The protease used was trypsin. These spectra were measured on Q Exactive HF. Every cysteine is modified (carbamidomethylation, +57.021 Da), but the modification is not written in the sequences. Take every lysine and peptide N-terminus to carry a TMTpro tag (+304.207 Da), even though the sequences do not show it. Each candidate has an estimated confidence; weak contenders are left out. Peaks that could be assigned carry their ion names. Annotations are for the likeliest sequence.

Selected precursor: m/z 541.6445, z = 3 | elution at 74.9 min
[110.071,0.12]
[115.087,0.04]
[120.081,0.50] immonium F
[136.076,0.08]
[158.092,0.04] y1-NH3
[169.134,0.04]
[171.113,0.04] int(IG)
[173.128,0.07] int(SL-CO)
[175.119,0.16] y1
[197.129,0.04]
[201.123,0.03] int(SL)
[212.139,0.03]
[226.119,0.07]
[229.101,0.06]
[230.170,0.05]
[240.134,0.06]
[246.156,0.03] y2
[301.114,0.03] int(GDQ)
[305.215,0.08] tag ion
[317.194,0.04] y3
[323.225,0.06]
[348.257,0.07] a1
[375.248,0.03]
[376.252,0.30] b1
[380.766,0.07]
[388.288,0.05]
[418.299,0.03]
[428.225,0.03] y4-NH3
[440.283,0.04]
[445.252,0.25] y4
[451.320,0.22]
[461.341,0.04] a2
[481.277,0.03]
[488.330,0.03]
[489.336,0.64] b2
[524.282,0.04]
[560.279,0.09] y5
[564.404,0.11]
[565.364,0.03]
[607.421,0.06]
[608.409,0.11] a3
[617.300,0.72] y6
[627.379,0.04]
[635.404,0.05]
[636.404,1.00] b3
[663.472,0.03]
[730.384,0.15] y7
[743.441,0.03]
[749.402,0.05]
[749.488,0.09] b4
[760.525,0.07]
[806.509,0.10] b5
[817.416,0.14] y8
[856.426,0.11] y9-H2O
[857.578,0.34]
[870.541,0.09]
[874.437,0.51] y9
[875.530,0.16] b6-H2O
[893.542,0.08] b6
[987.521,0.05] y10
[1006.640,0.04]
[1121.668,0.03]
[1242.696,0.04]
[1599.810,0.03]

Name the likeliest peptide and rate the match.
{"AIFIGSLGDQAAR": "almost certain, 99%"}

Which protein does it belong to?
von Willebrand factor A domain-containing protein 8 (Vwa8, A0A0G2K3W1), residues 1858 to 1870.

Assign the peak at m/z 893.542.
The signal at m/z 893.542 corresponds to b6, namely the first 6 residues (AIFIGS), charge 1+.